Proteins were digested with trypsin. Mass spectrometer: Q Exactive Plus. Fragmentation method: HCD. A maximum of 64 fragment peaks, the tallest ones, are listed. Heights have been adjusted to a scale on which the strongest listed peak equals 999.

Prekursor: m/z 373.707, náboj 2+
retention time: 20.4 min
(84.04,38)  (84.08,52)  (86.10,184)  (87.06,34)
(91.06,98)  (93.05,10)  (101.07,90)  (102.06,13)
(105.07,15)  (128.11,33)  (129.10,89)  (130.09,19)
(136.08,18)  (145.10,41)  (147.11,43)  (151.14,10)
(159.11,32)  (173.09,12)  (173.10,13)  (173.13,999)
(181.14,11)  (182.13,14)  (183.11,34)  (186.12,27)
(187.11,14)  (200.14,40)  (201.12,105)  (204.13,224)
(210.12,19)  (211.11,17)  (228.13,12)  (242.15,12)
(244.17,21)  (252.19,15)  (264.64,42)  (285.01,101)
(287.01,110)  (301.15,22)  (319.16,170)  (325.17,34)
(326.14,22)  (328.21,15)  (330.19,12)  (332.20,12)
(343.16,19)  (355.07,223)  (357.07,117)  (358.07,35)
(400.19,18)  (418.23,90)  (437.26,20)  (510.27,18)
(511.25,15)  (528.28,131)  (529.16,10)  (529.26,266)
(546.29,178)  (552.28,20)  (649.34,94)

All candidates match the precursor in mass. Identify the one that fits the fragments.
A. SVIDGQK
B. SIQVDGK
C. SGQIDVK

Option B, SIQVDGK. The b and y ions that match come to 4 for A, 7 for B and 2 for C.

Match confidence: almost certain
Matched peaks:
  147.11 y1
  204.13 y2
  319.16 y3
  418.23 y4
  546.29 y5
  330.19 y6(2+)
  201.12 b2
  129.10 y1-H2O
  130.09 y1-NH3
  186.12 y2-H2O
  187.11 y2-NH3
  301.15 y3-H2O
  528.28 y5-H2O
  529.26 y5-NH3
  264.64 y5-H2O(2+)
  183.11 b2-H2O
  173.13 a2
  200.14 internal QV-CO
  228.13 internal QV
  242.15 internal IQ
  343.16 internal QVD
  400.19 internal QVDG
  84.04 Imm-Q-NH3
  84.08 Imm-K-NH3
  86.10 Imm-L/I
  101.07 Imm-Q